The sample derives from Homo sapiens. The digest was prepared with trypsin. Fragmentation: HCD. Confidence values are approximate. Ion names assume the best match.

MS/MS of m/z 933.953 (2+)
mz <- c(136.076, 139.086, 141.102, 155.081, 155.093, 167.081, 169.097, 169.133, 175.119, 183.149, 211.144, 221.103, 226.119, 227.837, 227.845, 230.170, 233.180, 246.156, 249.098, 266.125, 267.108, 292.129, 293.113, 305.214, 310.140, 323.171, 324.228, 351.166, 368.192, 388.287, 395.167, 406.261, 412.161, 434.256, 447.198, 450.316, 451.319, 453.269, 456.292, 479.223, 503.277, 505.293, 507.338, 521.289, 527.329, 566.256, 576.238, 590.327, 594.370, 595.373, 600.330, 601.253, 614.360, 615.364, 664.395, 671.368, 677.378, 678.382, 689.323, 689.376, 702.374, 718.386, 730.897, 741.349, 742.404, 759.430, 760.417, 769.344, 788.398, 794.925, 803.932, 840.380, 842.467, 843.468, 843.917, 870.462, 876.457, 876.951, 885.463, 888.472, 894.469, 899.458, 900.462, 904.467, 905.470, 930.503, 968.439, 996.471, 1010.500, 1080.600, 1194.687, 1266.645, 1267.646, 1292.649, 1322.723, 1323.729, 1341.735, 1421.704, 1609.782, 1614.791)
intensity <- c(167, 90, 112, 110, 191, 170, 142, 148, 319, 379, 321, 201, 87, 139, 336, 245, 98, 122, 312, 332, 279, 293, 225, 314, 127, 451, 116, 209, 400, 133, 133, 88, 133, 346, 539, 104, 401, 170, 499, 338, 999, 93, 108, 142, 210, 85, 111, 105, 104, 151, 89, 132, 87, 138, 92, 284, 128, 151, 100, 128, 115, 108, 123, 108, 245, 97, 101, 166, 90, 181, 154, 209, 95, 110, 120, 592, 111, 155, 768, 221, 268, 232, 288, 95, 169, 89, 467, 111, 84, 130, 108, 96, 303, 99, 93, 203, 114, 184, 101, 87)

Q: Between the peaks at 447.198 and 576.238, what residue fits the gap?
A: The match is glutamate (E): gap 129.040, residue mass 129.043.

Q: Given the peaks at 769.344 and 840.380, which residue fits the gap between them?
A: The interval measures 71.036 and matches alanine (A), residue mass 71.037.

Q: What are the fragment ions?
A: 503.277 is b2-H3PO4, 870.462 is b6-H3PO4, 447.198 is y3, 968.439 is b6, 368.192 is internal PAAQ, 434.256 is b1, 305.214 is tag ion, 292.129 is y2-H2O, 671.368 is b4-H3PO4, 742.404 is b5-H3PO4, 899.458 is y7, 293.113 is y2-NH3, 840.380 is b5, 453.269 is internal PLLE, 136.076 is immonium Y, 769.344 is b4, 395.167 is internal EHQ, 601.253 is b2, 1080.600 is b8-H3PO4, 310.140 is y2, 324.228 is internal PLL, 576.238 is y4, 741.349 is a4, 718.386 is internal PLLEHQ, 590.327 is internal PLLEH, 689.323 is y5, 1266.645 is y11, 1322.723 is b10-H3PO4, 600.330 is b3-H3PO4, 406.261 is a1, 1010.500 is y8-NH3

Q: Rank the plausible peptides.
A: [+304.2071]-ES[+79.9663]PAAQPLLEHQY [very high]

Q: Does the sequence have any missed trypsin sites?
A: Missed sites: 0.